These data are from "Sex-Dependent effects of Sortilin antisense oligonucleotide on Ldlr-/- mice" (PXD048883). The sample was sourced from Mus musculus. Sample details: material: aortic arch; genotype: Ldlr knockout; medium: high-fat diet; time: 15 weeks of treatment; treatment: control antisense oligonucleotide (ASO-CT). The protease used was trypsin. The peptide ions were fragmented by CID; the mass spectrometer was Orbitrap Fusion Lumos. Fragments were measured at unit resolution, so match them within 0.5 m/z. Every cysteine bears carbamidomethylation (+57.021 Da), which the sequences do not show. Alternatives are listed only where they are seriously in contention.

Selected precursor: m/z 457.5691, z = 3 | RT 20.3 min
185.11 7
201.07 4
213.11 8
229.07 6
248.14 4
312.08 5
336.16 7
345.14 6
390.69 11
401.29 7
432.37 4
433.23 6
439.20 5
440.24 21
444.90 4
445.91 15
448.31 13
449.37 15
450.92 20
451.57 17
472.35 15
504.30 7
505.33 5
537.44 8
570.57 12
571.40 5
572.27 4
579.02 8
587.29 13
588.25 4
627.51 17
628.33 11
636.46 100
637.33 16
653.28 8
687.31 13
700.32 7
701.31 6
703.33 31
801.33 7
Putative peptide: DLEIVLCSEPPV [0.40]; or something unlisted [0.60]
Measured neutral mass: 1369.685 Da
Matched peaks:
201.07	a2
229.07	b2
312.08	y3
451.57	precursor-H2O^3
579.02	b10^2
627.51	b11^2
801.33	y7